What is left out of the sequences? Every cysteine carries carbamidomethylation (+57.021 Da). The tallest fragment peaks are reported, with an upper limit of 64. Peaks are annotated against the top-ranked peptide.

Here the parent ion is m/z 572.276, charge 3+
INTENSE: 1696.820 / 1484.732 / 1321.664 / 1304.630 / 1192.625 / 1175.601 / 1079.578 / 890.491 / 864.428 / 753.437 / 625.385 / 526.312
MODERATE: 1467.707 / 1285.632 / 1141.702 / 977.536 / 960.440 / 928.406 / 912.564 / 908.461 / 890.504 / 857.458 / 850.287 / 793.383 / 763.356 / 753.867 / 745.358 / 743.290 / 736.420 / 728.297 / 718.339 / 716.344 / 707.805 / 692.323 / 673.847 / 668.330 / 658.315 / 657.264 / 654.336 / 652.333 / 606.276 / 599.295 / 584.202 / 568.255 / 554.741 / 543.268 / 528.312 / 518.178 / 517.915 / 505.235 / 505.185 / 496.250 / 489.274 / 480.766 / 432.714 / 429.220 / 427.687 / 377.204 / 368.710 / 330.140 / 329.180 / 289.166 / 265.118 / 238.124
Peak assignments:
- y4+, 526.312
- y5+, 625.385
- y6+, 753.437
- y7+, 890.491
- y8+, 977.536
- y8++, 489.274
- y10+, 1192.625
- y11+, 1321.664
- y12+, 1484.732
- y13++, 793.383
- y6-NH3+, 736.420
- y6-NH3++, 368.710
- y10-NH3+, 1175.601
- y11-NH3+, 1304.630
- y11-H2O++, 652.333
- y12-NH3+, 1467.707
- b4-H2O+, 505.185
- internal-TY, 265.118
Top candidate: ETYENTSHQVHTLR (secure, 99%)
PTMs: none
Calculated mass: 1713.8071 Da
Explained intensity: 46%
Bond coverage: 9 of 13
Protein's organism: Homo sapiens
Measured neutral mass: 1713.806 Da

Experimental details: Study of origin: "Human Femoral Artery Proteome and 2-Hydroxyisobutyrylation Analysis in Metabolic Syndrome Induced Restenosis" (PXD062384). Sample source (organism): Homo sapiens. Digestion was done with trypsin. Mass spectrometer: timsTOF Pro. Note that fragments of known charge are reported as if singly charged.